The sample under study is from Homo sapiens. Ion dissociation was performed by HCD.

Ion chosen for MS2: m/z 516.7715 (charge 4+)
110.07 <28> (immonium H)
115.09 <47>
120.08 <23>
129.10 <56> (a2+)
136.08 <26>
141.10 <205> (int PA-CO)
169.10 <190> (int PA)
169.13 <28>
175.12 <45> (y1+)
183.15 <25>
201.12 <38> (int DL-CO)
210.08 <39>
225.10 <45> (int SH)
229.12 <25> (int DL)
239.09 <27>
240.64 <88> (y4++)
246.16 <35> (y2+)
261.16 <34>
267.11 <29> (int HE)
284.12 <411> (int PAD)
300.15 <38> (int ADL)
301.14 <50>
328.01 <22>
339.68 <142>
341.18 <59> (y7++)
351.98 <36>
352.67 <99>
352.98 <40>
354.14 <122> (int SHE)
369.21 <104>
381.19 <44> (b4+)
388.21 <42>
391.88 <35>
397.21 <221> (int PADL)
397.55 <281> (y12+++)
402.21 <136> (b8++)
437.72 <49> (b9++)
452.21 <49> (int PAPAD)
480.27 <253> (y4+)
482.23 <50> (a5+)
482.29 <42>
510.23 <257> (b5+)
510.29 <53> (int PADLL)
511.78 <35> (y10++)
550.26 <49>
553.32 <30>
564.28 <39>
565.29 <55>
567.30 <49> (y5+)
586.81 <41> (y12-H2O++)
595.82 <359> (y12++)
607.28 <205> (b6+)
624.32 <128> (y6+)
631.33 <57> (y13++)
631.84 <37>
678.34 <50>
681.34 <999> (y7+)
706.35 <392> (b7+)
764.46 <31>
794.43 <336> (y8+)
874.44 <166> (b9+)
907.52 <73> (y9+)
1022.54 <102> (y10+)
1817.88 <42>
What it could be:
* GVSHEPVPAPADLLGGSPHAR (0.99)
Modifications: none
Precursor error: +1.0 ppm
Matched intensity: 83%
Bonds covered: 15 of 20
Protein: Hepatocyte nuclear factor 6 (ONECUT1, Q9UBC0)
Taxon: Homo sapiens
Neutral mass: 2063.057 Da